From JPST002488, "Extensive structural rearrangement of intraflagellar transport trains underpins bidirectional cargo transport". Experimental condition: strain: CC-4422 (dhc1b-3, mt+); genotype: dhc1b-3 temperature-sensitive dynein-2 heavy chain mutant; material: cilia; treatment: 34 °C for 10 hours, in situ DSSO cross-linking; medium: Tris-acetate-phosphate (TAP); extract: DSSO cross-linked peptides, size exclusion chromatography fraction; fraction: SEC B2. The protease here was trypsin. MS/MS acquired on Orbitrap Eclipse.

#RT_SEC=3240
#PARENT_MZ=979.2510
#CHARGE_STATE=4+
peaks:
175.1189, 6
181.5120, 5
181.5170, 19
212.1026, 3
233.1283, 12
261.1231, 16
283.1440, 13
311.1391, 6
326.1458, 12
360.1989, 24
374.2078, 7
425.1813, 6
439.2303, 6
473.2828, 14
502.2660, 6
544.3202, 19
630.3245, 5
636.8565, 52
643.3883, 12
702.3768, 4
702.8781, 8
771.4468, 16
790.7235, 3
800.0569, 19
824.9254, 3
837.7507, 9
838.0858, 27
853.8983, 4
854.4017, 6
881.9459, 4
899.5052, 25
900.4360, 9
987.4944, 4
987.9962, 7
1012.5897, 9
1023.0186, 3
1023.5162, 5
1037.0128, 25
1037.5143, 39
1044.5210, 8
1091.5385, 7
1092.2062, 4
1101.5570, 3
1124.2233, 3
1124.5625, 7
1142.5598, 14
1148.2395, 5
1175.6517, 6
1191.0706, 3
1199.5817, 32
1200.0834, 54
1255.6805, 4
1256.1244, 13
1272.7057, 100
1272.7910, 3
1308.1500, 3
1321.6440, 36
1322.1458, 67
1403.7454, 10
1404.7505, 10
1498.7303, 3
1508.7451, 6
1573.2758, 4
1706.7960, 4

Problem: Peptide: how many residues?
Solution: Residues: 36.

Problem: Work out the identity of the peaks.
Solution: 175.12: y1; 360.20: y3; 473.28: y4; 544.32: y5; 643.39: y6; 771.45: y7; 899.51: y8; 1012.59: y9; 1175.65: y10; 1272.71: y11; 636.86: y11^2; 1403.75: y12; 702.38: y12^2; 311.14: b2; 425.18: b3; 900.44: b8; 1706.80: b16; 853.90: b16^2; 1037.01: b20^2; 1142.56: b22^2; 1199.58: b23^2; 800.06: b23^3; 1256.12: b24^2; 837.75: b24^3; 1321.64: b25^2; 1124.22: b31^3; 1255.68: y11-NH3; 1191.07: b23-NH3^2; 283.14: a2; 212.10: internal NP; 233.13: internal PY-CO; 261.12: internal PY; 326.15: internal PNN; 374.21: internal PYI; 439.23: internal IPNN; 502.27: internal PYIQ; 630.32: internal PYIQQ; 702.88: y12^2 M+1; 854.40: b16^2 M+1; 1037.51: b20^2 M+1; 1124.56: b31^3 M+1; 1200.08: b23^2 M+1; 1322.15: b25^2 M+1; 1404.75: y12 M+1

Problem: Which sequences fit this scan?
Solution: YFNPIGAHPSGELGEHPVGIPNNLMPYIQQVALGQR
Estimated probability: 0.99
Alternatives: nothing close

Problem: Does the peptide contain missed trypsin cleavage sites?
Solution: No site was missed.

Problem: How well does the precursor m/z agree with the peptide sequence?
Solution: Calculated m/z: 979.2506; error: +0.4 ppm.

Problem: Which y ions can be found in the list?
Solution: y1, y3, y4, y5, y6, y7, y8, y9, y10, y11 and y12.